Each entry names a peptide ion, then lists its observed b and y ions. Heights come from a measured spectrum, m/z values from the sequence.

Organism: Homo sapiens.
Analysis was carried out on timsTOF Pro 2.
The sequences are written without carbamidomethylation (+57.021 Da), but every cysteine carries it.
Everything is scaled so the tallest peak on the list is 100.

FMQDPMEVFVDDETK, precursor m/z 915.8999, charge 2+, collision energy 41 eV
    "407.175","100" (b3)
    "492.230","53" (y4)
    "522.202","60" (b4)
    "607.257","68" (y5)
    "619.254","76" (b5)
    "706.325","75" (y6)
    "750.295","96" (b6)
    "853.394","11" (y7)
    "879.338","34" (b7)
    "952.462","15" (y8)
    "978.406","21" (b8)
    "1081.505","29" (y9)
    "1309.598","47" (y11)
    "1424.625","21" (y12)
    "1552.684","38" (y13)

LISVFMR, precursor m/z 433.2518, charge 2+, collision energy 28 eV
    "306.159","4" (y2)
    "453.228","52" (y3)
    "552.296","25" (y4)
    "639.328","100" (y5)
    "752.412","67" (y6)

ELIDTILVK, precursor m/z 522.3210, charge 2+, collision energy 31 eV
    "359.265","100" (y3)
    "472.349","15" (y4)
    "573.397","42" (y5)
    "688.424","45" (y6)
    "801.508","89" (y7)

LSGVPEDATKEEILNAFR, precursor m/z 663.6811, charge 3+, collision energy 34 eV
    "357.213","32" (b4)
    "393.224","18" (y3)
    "507.267","16" (y4)
    "560.311","19" (y9++)
    "610.835","34" (y10++)
    "620.352","31" (y5)
    "698.336","16" (b7)
    "703.867","32" (y12++)
    "733.436","28" (y6)
    "768.389","30" (y13++)
    "816.915","100" (y14++)
    "862.478","21" (y7)
    "894.960","25" (y16++)
    "938.476","27" (y17++)
    "991.521","13" (y8)
    "1119.616","9" (y9)
    "1220.663","15" (y10)
    "1291.700","5" (y11)
    "1406.727","15" (y12)

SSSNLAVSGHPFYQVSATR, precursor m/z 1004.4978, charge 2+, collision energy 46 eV
    "434.236","100" (y4)
    "489.230","27" (b5)
    "560.267","52" (b6)
    "659.336","51" (b7)
    "661.363","62" (y6)
    "746.368","63" (b8)
    "1068.547","41" (y9)
    "1205.606","53" (y10)
    "1349.660","67" (y12)

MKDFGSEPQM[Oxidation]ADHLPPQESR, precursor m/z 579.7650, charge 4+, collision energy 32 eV
    "357.182","61" (y6++)
    "375.170","78" (b3)
    "522.238","20" (b4)
    "539.767","37" (y9++)
    "579.260","34" (b5)
    "616.305","45" (y5)
    "712.833","37" (y12++)
    "713.358","100" (y6)
    "795.334","39" (b7)
    "826.442","54" (y7)

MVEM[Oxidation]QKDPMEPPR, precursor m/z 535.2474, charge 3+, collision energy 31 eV
    "231.116","52" (b2)
    "272.172","45" (y2)
    "360.159","33" (b3)
    "363.684","32" (y6++)
    "369.224","100" (y3)
    "439.691","36" (b7++)
    "485.245","19" (y8++)
    "488.217","42" (b8++)
    "498.267","36" (y4)
    "618.259","33" (b10++)
    "622.792","35" (y10++)
    "629.308","30" (y5)
    "635.253","20" (b5)
    "666.785","29" (b11++)
    "687.313","33" (y11++)
    "715.312","43" (b12++)
    "726.360","47" (y6)
    "736.847","30" (y12++)
    "841.387","35" (y7)
    "878.375","34" (b7)
    "969.482","26" (y8)
    "975.427","25" (b8)
    "1097.541","29" (y9)
    "1106.468","21" (b9)

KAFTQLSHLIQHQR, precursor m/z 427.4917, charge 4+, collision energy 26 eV
    "347.208","41" (b3)
    "440.236","29" (y3)
    "466.265","100" (y7++)
    "568.295","38" (y4)
    "576.314","52" (b5)
    "630.352","63" (y10++)
    "680.876","77" (y11++)
    "681.379","38" (y5)
    "776.430","43" (b7)
    "794.463","23" (y6)
    "931.522","32" (y7)
    "1018.554","41" (y8)

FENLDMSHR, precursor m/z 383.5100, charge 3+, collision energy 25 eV
    "323.142","87" (y5++)
    "399.210","68" (y3)
    "530.250","68" (y4)
    "619.272","29" (b5)
    "645.277","55" (y5)
    "758.361","100" (y6)
    "1001.447","36" (y8)

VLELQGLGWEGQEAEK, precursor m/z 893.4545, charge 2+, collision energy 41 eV
    "213.160","93" (b2)
    "342.202","86" (b3)
    "347.193","22" (y3)
    "455.286","83" (b4)
    "476.235","48" (y4)
    "583.345","76" (b5)
    "604.294","58" (y5)
    "640.366","54" (b6)
    "661.315","31" (y6)
    "753.451","100" (b7)
    "790.358","37" (y7)
    "976.437","15" (y8)
    "1033.458","96" (y9)
    "1125.594","42" (b10)
    "1146.543","47" (y10)
    "1203.564","65" (y11)
    "1573.749","61" (y14)